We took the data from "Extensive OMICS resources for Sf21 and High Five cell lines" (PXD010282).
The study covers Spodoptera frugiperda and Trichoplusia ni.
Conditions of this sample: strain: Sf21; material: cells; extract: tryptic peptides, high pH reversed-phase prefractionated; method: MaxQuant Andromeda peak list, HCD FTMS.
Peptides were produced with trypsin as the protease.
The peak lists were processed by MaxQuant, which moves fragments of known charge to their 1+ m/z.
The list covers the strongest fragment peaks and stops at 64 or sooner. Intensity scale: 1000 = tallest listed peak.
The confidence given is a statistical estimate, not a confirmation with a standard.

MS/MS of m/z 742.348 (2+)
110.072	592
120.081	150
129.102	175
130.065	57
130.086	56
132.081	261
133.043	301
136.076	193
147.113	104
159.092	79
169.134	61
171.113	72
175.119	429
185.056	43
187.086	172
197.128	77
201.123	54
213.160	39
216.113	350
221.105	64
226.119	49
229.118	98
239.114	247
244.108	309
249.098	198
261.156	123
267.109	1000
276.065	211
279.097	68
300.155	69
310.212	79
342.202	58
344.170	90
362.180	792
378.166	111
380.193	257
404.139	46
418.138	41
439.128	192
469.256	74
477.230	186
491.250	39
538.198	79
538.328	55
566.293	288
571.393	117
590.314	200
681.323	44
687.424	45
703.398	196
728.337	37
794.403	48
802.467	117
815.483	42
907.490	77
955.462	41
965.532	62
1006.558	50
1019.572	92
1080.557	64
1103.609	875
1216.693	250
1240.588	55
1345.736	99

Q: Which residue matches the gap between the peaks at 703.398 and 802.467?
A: Observed 99.069, residue mass 99.068, matched to valine (V).

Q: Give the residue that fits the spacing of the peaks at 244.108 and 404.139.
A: Gap of 160.031 observed, consistent with residue mass 160.031 for cysteine (C) with carbamidomethylation.

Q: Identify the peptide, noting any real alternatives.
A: GWC[Carbamidomethyl]DYVILDTNK
Estimated confidence: secure, 99%

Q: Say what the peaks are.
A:
216.113	a2
244.108	b2
133.043	imm C(cam)
590.314	y5
703.398	y6
136.076	imm Y
439.128	internal C[Carbamidomethyl]DY
477.230	y4
129.102	y1-H2O
261.156	y2
802.467	y7
378.166	internal DYV
147.113	y1
159.092	imm W
538.198	internal C[Carbamidomethyl]DYV
1080.557	y9
965.532	y8
342.202	internal ILD
130.086	y1-NH3
1240.588	y10
404.139	b3
491.250	internal DYVI